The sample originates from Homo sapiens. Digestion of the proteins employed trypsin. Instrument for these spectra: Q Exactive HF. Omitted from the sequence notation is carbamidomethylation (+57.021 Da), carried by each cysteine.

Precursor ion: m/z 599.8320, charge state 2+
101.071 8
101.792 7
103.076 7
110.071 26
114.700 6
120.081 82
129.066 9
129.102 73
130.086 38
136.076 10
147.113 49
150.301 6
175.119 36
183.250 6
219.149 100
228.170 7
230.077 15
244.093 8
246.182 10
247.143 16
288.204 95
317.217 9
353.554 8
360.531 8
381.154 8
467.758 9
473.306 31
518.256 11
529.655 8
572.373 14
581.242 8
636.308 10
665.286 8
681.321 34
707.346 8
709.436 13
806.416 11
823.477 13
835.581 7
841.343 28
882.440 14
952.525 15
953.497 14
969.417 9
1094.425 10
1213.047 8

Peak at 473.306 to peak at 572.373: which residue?
Difference 99.067, in line with valine (V) (residue mass 99.068).

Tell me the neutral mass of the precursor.
That works out to 1197.649 Da: (m/z − 1.00728) × 2.

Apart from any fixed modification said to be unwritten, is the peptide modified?
Modifications to report: none.

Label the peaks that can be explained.
110.071 [Imm-H], 120.081 [Imm-F], 129.102 [y1-H2O], 130.086 [y1-NH3], 147.113 [y1], 219.149 [a2], 228.170 [y2-H2O], 244.093 [internal EN], 246.182 [y2], 247.143 [b2], 317.217 [y3], 381.154 [internal ENH], 467.758 [y9-H2O++], 473.306 [y5], 572.373 [y6], 709.436 [y7], 823.477 [y8], 882.440 [b8], 952.525 [y9], 953.497 [b9]

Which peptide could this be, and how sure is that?
FVENHVGVAVK (prob. 0.99)

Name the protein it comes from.
Adenylosuccinate synthetase isozyme 1 (ADSS1, Q8N142), residues 432 to 442.

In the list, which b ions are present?
b2, b8 and b9.

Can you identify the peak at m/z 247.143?
Ion b2 is the peak at m/z 247.143: the first 2 residues (FV), charge 1+.

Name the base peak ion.
At m/z 219.149 the ion is a2, which denotes the first 2 residues (FV), charge 1+, minus CO.